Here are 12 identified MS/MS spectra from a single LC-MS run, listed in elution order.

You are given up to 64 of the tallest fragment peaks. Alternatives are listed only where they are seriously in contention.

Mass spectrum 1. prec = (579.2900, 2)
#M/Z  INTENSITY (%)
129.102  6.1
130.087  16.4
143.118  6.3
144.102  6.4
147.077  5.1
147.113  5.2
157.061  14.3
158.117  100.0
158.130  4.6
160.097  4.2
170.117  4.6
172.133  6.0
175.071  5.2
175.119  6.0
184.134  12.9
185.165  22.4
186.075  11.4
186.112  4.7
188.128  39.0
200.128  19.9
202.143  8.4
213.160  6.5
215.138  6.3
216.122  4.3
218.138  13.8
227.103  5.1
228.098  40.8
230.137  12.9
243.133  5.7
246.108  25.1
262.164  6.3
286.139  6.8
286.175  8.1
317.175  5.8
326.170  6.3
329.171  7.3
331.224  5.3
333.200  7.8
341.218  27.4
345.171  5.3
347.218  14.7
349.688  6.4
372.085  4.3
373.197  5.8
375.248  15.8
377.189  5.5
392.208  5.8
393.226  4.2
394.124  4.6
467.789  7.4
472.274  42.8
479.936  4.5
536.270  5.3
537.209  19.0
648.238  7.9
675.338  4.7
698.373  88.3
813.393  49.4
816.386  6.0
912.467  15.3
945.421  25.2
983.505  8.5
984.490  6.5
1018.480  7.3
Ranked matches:
* SSAVDPEPQ(deam)VK: very strong, 99%
Peak annotations: 698.373 = y6, 813.393 = y7, 472.274 = y4, 228.098 = b3-18, 246.108 = b3, 130.087 = y1-17, 912.467 = y8, 157.061 = b2-18, 983.505 = y9, 286.139 = int(AVD), 349.688 = y6(2+), 326.170 = int(PQ(deam)V), 129.102 = y1-18, 345.171 = b4, 175.071 = b2, 147.113 = y1, 147.077 = a2

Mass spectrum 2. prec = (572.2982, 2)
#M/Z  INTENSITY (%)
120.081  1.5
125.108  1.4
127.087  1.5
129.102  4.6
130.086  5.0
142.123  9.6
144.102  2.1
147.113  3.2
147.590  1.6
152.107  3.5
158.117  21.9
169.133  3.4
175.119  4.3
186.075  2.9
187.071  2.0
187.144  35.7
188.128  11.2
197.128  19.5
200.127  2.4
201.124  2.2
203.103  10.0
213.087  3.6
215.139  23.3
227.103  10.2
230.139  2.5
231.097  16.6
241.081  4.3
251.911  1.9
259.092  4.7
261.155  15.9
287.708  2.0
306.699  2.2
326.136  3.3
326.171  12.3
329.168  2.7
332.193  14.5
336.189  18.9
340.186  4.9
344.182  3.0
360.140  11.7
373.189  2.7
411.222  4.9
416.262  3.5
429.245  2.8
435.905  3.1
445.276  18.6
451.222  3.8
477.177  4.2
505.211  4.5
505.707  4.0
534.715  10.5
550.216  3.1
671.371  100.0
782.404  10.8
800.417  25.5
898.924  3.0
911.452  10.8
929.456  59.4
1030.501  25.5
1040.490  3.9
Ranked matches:
* LTEQ(deam)PELANK: very strong, 99%
Peak annotations: 671.371 = y6, 929.456 = y8, 187.144 = a2, 1030.501 = y9, 800.417 = y7, 215.139 = b2, 197.128 = b2-18, 336.189 = y6(2+), 445.276 = y4, 231.097 = int(TE), 261.155 = y2, 332.193 = y3, 326.171 = b3-18, 360.140 = int(TEQ(deam)), 782.404 = y7-18, 911.452 = y8-18, 227.103 = int(Q(deam)P), 203.103 = int(TE-28), 130.086 = y1-17, 411.222 = int(PELA), 340.186 = int(PEL), 259.092 = int(EQ(deam)), 129.102 = y1-18, 241.081 = int(EQ(deam)-18), 213.087 = int(TE-18), 147.113 = y1, 344.182 = b3

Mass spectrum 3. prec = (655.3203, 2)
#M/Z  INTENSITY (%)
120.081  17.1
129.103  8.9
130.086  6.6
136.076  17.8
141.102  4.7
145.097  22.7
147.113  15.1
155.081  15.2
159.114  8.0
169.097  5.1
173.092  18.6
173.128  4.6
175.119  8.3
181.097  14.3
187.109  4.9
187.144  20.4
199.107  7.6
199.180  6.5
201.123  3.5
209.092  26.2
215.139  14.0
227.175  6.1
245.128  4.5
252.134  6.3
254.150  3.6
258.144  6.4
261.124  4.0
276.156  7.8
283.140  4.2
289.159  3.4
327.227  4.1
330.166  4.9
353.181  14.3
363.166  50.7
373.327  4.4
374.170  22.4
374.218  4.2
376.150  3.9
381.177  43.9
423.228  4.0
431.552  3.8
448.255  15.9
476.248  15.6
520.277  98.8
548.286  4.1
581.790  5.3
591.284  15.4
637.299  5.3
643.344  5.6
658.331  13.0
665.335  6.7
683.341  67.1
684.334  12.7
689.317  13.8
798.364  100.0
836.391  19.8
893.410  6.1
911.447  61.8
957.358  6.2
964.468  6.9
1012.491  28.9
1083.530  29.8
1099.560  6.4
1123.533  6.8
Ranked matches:
* EPATIN(deam)YPFEK: very strong, 99%
Peak annotations: 798.364 = y6, 520.277 = y4, 683.341 = y5, 911.447 = y7, 381.177 = b4-18, 1083.530 = y9, 1012.491 = y8, 209.092 = b2-18, 145.097 = int(AT-28), 374.170 = int(PFE), 187.144 = int(TI-28), 173.092 = int(AT), 136.076 = Imm-Y, 120.081 = Imm-F, 155.081 = int(AT-18), 147.113 = y1, 215.139 = int(TI), 129.103 = y1-18, 276.156 = y2, 199.107 = a2, 665.335 = y5-18, 130.086 = y1-17, 258.144 = y2-18, 581.790 = y10-18(2+), 169.097 = int(PA), 330.166 = int(TIN(deam)), 141.102 = int(PA-28), 245.128 = int(PF), 261.124 = int(YP), 423.228 = y3, 376.150 = int(N(deam)YP)

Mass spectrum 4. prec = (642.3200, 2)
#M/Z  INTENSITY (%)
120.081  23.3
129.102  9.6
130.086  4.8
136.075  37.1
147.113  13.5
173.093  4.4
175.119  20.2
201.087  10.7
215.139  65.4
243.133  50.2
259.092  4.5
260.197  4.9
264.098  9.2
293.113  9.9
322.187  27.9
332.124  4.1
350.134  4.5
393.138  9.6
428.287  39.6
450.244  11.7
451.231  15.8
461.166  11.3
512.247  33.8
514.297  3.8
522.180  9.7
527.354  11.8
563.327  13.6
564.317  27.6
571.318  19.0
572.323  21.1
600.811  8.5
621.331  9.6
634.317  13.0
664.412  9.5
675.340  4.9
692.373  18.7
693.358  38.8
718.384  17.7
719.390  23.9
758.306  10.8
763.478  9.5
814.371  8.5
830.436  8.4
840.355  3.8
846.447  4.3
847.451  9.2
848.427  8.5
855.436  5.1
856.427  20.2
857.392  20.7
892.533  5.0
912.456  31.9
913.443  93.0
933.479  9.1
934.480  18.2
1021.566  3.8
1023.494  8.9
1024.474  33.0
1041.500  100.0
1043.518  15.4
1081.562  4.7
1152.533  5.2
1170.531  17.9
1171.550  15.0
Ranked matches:
* LEQGYELQ(deam)FR: strong, 95%
Peak annotations: 1041.500 = y8, 913.443 = y7, 215.139 = a2, 243.133 = b2, 693.358 = y5, 136.075 = Imm-Y, 512.247 = y8-18(2+), 1024.474 = y8-17, 322.187 = y2, 564.317 = y4, 120.081 = Imm-F, 175.119 = y1, 856.427 = y6, 1170.531 = y9, 451.231 = y3, 293.113 = int(YE), 1023.494 = y8-18, 1152.533 = y9-18, 675.340 = y5-18, 350.134 = int(GYE), 332.124 = int(GYE-18)

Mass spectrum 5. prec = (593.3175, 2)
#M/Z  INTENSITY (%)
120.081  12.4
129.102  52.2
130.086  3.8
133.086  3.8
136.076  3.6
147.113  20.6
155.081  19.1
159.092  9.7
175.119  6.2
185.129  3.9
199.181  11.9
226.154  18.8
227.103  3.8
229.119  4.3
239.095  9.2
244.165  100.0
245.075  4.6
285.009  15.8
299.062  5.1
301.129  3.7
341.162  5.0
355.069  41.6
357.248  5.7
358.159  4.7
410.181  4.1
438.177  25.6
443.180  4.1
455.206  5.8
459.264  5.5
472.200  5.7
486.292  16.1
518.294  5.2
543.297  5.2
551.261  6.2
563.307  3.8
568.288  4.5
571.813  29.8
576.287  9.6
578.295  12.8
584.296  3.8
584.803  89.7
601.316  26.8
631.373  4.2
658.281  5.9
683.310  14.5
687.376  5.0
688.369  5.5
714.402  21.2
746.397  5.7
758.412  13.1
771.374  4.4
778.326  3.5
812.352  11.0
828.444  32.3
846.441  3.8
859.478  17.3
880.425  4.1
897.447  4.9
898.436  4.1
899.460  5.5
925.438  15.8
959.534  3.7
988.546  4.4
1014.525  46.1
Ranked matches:
* (carb)-KWNLDELPK: very strong, 99%
Peak annotations: 244.165 = y2, 584.803 = prec-17(2+), 129.102 = y1-18, 1014.525 = y8, 828.444 = y7, 601.316 = y5, 714.402 = y6, 147.113 = y1, 226.154 = y2-18, 486.292 = y4, 925.438 = b7-17, 683.310 = b5-17, 812.352 = b6-17, 159.092 = Imm-W, 455.206 = b3-17, 357.248 = y3, 472.200 = int(NLDE), 341.162 = b2-17, 358.159 = int(LDE), 245.075 = int(DE), 568.288 = b4-17, 229.119 = int(LD), 584.296 = y5-17, 130.086 = y1-17, 301.129 = int(WN)

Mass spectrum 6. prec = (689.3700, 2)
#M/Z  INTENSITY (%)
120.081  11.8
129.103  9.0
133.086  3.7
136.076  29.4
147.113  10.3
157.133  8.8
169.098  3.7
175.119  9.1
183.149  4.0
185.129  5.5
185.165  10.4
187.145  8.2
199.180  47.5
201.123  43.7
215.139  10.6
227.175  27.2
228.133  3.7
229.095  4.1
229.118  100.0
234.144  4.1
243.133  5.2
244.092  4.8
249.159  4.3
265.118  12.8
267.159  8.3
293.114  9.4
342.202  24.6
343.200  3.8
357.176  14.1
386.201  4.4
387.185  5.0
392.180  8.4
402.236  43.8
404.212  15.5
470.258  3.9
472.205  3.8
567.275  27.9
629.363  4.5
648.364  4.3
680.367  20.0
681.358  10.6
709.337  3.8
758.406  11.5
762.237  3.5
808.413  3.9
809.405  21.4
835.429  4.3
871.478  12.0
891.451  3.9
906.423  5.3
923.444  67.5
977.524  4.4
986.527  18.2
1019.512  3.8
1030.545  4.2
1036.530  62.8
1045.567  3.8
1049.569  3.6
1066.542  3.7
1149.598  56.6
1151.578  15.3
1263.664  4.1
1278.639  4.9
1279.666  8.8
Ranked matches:
* VEILNELYQQ(deam)K: strong, 85%
* VEILNELYQ(deam)QK: very weak, 15%
Peak annotations (first sequence): 229.118 = b2, 923.444 = y7, 1036.530 = y8, 1149.598 = y9, 199.180 = int(IL-28), 201.123 = a2, 136.076 = Imm-Y, 567.275 = y4, 227.175 = int(IL), 342.202 = b3, 809.405 = y6, 680.367 = y5, 404.212 = y3, 357.176 = int(LNE), 215.139 = int(EI-28), 147.113 = y1, 129.103 = y1-18, 906.423 = y7-17, 243.133 = int(EI), 387.185 = y3-17, 1278.639 = y10, 244.092 = int(NE), 386.201 = y3-18, 470.258 = int(EILN), 1019.512 = y8-17, 228.133 = int(LN)

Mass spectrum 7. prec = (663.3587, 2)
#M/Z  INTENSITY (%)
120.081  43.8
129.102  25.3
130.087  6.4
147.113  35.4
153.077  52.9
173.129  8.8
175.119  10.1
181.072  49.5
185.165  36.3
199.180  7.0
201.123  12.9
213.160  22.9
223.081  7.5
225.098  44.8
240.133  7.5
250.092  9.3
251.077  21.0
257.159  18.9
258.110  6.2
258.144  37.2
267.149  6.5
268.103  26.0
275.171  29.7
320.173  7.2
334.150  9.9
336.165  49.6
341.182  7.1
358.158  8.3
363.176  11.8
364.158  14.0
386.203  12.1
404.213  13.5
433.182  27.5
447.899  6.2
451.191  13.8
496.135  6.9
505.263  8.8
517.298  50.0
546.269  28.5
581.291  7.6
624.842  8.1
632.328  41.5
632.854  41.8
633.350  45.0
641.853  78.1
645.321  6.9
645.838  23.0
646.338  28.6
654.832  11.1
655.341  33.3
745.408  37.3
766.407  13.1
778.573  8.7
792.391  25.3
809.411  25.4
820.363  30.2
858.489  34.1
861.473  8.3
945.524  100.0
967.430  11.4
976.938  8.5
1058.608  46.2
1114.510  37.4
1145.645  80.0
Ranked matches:
* (carb)-HSLSLLDLEQK: very strong, 99%
Peak annotations: 945.524 = y8, 1145.645 = y10, 153.077 = a1, 517.298 = y4, 181.072 = b1, 1058.608 = y9, 632.328 = y5, 745.408 = y6, 258.144 = y2-17, 147.113 = y1, 858.489 = y7, 275.171 = y2, 268.103 = b2, 809.411 = b7, 129.102 = y1-18, 257.159 = y2-18, 404.213 = y3, 201.123 = int(SL), 386.203 = y3-18, 363.176 = b3-18, 250.092 = b2-18, 173.129 = int(SL-28), 358.158 = int(DLE), 130.087 = y1-17, 258.110 = int(EQ)

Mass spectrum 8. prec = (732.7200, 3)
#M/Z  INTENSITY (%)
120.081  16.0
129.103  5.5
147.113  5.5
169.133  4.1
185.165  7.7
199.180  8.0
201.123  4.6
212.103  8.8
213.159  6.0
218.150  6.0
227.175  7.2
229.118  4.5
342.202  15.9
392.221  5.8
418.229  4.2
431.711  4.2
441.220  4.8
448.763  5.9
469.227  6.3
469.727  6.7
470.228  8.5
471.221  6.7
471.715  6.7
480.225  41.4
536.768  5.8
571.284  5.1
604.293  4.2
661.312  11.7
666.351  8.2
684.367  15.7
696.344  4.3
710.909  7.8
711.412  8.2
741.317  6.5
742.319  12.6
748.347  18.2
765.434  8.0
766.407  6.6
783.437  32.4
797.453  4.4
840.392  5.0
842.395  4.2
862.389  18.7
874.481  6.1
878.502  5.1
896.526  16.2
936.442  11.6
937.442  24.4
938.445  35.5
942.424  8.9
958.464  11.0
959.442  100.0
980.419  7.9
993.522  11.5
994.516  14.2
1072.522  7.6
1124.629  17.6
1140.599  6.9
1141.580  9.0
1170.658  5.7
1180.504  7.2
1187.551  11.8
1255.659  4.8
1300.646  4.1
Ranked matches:
* LVGQGASAVLLDLPNSGGEAQ(deam)AK: very strong, 99%
Peak annotations: 959.442 = y10, 480.225 = y10(2+), 783.437 = b9, 862.389 = y9, 748.347 = y8, 1124.629 = b12, 896.526 = b10, 342.202 = int(LLD), 684.367 = b8, 1187.551 = y12, 661.312 = y7, 212.103 = int(PN), 666.351 = b8-18, 199.180 = int(LL-28), 185.165 = a2, 1072.522 = y11, 227.175 = int(LL), 471.221 = y10-18(2+), 471.715 = y10-17(2+), 766.407 = b9-17, 213.159 = b2, 218.150 = y2, 536.768 = y11(2+), 129.103 = y1-18, 147.113 = y1, 878.502 = b10-18, 201.123 = y2-17, 229.118 = int(LD), 418.229 = y4, 604.293 = y6, 1300.646 = y13

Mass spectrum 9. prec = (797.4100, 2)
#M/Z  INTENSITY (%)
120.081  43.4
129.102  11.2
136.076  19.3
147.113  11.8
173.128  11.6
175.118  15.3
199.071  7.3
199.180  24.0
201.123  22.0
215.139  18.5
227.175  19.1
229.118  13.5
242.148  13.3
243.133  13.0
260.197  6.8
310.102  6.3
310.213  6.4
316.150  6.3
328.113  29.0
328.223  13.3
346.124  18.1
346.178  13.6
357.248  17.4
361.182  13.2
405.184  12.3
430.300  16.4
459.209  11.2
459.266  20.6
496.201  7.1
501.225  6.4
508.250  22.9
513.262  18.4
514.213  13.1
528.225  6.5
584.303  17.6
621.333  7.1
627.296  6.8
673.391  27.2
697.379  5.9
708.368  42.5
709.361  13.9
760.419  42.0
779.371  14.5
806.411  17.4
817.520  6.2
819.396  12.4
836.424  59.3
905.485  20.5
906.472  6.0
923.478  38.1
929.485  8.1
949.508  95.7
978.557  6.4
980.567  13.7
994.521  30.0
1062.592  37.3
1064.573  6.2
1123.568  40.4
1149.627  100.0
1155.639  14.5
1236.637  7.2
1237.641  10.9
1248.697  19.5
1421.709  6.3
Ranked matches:
* ESQ(deam)VSILQSLFGER: very strong, 99%
Peak annotations: 1149.627 = y10, 949.508 = y8, 836.424 = y7, 120.081 = Imm-F, 708.368 = y6, 1062.592 = y9, 328.113 = b3-18, 199.180 = int(IL-28), 508.250 = y4, 201.123 = int(SI), 1248.697 = y11, 227.175 = int(IL), 346.124 = b3, 175.118 = y1, 229.118 = int(Q(deam)V), 242.148 = int(LQ), 361.182 = y3, 514.213 = b5-18, 819.396 = y7-17, 173.128 = int(SI-28), 199.071 = b2-18, 621.333 = y5, 627.296 = b6-18, 316.150 = int(SQ(deam)V)

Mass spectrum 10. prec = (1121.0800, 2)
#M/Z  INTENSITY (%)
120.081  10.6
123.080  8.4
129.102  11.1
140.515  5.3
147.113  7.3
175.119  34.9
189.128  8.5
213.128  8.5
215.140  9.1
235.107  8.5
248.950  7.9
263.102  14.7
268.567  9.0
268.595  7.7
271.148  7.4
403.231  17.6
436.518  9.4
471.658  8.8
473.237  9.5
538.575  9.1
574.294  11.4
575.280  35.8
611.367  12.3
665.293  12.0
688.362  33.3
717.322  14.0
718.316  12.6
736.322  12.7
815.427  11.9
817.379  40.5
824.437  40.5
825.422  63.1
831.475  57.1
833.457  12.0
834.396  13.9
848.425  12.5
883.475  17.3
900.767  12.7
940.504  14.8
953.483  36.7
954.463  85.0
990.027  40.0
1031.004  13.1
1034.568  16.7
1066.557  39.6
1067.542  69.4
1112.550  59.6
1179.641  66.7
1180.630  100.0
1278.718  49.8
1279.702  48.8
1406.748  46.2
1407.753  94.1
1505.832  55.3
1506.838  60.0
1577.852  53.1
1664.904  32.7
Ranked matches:
* FDVNTSAVQVLIEHIGN(deam)LDR: very strong, 99%
Peak annotations: 1180.630 = y10, 1407.753 = y12, 954.463 = y8, 1067.542 = y9, 825.422 = y7, 1506.838 = y13, 1112.550 = prec-17(2+), 1577.852 = y14, 1279.702 = y11, 817.379 = b8-17, 824.437 = y15-17(2+), 990.027 = y18(2+), 575.280 = y5, 175.119 = y1, 688.362 = y6, 1664.904 = y15, 403.231 = y3, 883.475 = y16(2+), 940.504 = y17(2+), 263.102 = b2, 717.322 = b7-18, 834.396 = b8, 718.316 = b7-17, 120.081 = Imm-F, 235.107 = a2

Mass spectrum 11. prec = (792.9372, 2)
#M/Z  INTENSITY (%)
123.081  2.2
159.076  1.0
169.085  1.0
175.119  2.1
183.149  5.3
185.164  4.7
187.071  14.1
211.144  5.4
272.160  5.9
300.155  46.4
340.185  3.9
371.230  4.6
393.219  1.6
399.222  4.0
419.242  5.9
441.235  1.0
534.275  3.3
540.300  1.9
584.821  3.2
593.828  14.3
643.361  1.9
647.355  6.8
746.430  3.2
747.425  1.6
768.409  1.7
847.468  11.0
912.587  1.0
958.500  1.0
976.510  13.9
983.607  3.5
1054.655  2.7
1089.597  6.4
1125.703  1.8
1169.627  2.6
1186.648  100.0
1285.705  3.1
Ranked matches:
* GQ(deam)LVPLETVLDMLR: very strong, 99%
Peak annotations: 1186.648 = y10, 300.155 = b3, 593.828 = y10(2+), 187.071 = b2, 976.510 = y8, 847.468 = y7, 647.355 = y5, 1089.597 = y9, 419.242 = y3, 272.160 = a3, 211.144 = int(PL), 183.149 = int(PL-28), 371.230 = a4, 399.222 = b4, 340.185 = int(PLE), 534.275 = y4, 584.821 = y10-18(2+), 1285.705 = y11, 1169.627 = y10-17, 175.119 = y1, 540.300 = int(PLETV), 643.361 = y11(2+), 958.500 = y8-18, 441.235 = int(PLET), 159.076 = a2

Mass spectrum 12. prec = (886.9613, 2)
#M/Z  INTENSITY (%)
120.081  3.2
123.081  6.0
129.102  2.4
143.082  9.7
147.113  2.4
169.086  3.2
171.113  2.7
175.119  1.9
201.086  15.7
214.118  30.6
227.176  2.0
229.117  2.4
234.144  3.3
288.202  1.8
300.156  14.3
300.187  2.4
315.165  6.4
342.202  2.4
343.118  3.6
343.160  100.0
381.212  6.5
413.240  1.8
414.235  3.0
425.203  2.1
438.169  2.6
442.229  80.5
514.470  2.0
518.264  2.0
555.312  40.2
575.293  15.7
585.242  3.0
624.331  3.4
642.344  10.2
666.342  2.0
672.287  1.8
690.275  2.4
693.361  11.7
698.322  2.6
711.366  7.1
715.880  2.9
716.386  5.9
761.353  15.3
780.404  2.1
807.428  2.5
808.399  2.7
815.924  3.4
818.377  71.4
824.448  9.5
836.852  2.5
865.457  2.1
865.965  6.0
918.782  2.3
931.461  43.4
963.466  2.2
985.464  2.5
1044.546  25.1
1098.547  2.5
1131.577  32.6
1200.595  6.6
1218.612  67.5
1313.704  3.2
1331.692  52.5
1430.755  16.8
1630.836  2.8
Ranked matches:
* (carb)-VAEVLSSLLGGEGHFSK: very strong, 99%
Peak annotations: 343.160 = b3, 442.229 = b4, 818.377 = y8, 1218.612 = y12, 1331.692 = y13, 931.461 = y9, 555.312 = b5, 1131.577 = y11, 214.118 = b2, 1044.546 = y10, 1430.755 = y14, 201.086 = int(AE), 575.293 = y5, 761.353 = y7, 300.156 = int(AEV), 642.344 = b6, 143.082 = b1, 824.448 = b8-18, 711.366 = b7-18, 1200.595 = y12-18, 381.212 = y3, 315.165 = a3, 815.924 = y16(2+), 624.331 = b6-18, 234.144 = y2, 120.081 = Imm-F, 414.235 = a4, 715.880 = y14(2+), 1630.836 = y16, 171.113 = int(LG), 229.117 = int(EV), 342.202 = int(EVL), 129.102 = y1-18, 147.113 = y1, 780.404 = y15(2+), 227.176 = int(LL), 413.240 = int(AEVL)

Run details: The sample material stems from Homo sapiens. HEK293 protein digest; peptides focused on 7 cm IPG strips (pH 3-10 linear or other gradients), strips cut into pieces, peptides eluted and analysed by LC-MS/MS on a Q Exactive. Sample conditions: run type: fraction series; strain: HEK293; material: cells; fraction: 08. For digestion, trypsin was used. Fragmented by HCD.